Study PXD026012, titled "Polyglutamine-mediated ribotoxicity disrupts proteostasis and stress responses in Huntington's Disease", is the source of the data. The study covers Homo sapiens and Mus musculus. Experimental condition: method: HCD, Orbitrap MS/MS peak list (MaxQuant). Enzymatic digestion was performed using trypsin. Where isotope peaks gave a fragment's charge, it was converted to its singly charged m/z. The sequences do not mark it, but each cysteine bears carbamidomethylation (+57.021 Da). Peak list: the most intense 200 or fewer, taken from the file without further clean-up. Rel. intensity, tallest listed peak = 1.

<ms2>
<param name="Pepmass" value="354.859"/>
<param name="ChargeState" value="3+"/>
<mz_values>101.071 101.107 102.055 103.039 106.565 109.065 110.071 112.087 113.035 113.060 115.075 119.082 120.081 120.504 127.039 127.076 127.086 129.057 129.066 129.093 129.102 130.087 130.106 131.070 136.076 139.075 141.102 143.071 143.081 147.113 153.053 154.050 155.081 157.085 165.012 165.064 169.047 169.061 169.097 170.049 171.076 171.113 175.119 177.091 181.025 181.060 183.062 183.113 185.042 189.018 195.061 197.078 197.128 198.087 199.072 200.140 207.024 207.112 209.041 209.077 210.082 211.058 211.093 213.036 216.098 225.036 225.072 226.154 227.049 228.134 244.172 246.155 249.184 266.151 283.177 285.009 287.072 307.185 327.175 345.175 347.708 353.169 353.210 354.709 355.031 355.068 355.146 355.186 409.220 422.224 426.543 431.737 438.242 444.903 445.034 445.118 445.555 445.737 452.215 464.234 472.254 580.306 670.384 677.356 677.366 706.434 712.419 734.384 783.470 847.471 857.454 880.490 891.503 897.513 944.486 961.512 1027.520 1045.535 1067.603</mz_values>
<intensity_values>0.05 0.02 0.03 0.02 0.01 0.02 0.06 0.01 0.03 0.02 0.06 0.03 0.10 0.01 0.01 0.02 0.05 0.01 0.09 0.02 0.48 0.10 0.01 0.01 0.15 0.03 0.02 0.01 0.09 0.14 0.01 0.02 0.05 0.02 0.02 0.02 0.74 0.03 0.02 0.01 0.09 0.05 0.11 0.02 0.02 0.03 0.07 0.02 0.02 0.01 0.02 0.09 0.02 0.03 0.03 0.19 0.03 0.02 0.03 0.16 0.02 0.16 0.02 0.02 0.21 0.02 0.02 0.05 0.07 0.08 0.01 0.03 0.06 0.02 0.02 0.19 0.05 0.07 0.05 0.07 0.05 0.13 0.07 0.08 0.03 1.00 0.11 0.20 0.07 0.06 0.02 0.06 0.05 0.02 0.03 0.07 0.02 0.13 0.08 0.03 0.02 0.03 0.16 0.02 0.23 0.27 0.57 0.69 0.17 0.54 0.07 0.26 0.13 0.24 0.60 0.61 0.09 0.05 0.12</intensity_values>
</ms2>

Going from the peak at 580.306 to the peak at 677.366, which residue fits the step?
The difference is 97.060, which corresponds to proline (P), residue mass 97.053.

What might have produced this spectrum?
TNLGPKGTM(+15.99)K
P(correct): 99%

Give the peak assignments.
101.107 -> immonium K; 129.102 -> y1-H2O; 130.087 -> y1-NH3; 130.106 -> y1-H2O+i; 147.113 -> y1; 198.087 -> b2-H2O; 199.072 -> b2-NH3; 216.098 -> b2; 283.177 -> int. GPK; 452.215 -> y4; 472.254 -> y9-H2O²⁺; 580.306 -> y5; 670.384 -> y7-CH4SO; 677.366 -> y6; 734.384 -> y7; 783.470 -> y8-CH4SO; 847.471 -> y8; 897.513 -> y9-CH4SO; 944.486 -> y9-NH3; 961.512 -> y9

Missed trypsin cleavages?
1 (after K6).

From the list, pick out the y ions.
y1, y4, y5, y6, y7, y8 and y9.